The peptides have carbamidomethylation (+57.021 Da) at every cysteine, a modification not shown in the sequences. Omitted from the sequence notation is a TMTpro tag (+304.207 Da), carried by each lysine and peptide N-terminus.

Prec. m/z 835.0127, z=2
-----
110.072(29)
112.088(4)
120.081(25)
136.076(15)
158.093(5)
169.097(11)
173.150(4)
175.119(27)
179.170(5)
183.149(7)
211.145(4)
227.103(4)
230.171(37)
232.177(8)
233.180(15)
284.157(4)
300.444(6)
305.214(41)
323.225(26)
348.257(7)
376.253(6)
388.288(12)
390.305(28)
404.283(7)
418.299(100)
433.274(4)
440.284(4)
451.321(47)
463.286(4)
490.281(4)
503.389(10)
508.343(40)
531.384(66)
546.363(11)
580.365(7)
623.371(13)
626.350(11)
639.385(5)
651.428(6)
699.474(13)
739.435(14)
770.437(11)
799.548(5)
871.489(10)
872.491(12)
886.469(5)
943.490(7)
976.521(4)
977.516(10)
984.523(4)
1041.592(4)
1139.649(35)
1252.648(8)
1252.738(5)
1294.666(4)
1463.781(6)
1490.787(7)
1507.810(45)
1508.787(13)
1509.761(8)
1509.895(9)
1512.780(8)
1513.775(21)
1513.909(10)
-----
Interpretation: LLPAVTFDGK (near certain, 99%)
Elemental formula: C66[13C]14H131N13[15N]4O20 | Precursor mass error: +0.1 ppm | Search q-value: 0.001 | Precursor neutral mass: 1668.011 Da
Assigned peaks: y1 (451.321), y2 (508.343), y3 (623.371), y4 (770.437), y5 (871.489), y7 (1041.592), b1 (418.299), b2 (531.384), b4 (699.474), a1 (390.305), a2 (503.389), Imm-F (120.081), whole tag (305.214)

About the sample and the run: Sample source (organism): Homo sapiens. Protein digestion was performed with trypsin. The data come from Q Exactive HF-X. The software merged each recognised isotope cluster into one peak at charge 1.